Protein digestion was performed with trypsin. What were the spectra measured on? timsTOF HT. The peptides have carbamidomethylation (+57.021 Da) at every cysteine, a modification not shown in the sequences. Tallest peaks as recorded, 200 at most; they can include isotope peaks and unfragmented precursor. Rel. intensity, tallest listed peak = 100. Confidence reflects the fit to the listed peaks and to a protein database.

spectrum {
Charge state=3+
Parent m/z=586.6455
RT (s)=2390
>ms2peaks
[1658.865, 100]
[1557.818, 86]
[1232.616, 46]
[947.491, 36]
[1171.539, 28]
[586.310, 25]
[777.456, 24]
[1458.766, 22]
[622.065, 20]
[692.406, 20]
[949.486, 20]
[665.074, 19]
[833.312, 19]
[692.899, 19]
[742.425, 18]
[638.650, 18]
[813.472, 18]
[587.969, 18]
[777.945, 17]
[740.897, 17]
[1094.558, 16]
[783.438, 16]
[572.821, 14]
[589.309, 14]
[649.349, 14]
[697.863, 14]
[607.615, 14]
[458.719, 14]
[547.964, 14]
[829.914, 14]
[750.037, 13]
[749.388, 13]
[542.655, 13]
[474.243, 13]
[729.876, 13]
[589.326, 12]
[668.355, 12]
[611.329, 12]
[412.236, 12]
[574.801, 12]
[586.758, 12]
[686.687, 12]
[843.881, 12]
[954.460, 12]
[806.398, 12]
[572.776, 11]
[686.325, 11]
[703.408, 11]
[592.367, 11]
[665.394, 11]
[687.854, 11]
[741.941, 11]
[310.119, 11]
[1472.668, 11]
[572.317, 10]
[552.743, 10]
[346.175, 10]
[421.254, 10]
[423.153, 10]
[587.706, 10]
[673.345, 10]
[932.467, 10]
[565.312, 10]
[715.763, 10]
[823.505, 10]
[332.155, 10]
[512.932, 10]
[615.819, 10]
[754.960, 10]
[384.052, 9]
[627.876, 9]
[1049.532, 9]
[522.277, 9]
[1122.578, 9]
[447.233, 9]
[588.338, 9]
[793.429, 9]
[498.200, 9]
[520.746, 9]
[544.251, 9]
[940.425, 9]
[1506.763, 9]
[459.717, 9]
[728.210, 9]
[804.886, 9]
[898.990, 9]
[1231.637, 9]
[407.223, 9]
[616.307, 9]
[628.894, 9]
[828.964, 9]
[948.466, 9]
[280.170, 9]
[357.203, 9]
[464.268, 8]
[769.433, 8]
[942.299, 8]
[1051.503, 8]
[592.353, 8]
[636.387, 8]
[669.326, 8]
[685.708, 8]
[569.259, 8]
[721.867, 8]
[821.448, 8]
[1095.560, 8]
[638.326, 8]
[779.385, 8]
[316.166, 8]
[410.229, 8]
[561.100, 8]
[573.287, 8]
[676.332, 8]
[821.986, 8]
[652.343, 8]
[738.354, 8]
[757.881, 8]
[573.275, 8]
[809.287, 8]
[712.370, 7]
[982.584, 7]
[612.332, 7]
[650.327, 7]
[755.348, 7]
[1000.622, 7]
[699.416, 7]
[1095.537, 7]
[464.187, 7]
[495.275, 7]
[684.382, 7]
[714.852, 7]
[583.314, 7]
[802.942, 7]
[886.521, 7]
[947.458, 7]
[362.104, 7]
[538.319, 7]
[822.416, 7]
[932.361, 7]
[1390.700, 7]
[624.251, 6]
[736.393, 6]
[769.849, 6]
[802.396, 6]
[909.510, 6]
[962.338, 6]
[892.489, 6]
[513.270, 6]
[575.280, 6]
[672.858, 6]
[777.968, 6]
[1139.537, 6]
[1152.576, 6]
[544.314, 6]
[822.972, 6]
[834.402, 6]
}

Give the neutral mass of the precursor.
1756.915 Da [(m/z − 1.00728) × 3].

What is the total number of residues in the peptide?
15 residues in total.

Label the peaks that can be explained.
346.175 FPT internal, 474.243 y8++, 495.275 IHFP internal, 616.307 y10++, 650.327 y5, 672.858 y11++, 729.876 y12++, 749.388 y6, 793.429 b7-H2O, 947.491 y8, 1094.558 y9, 1095.560 y9 isotope, 1458.766 y12, 1557.818 y13, 1658.865 y14

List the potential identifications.
VTVNIHFPTVEDMKK - 0.99

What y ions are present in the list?
y5, y6, y8, y9, y10, y11, y12, y13 and y14.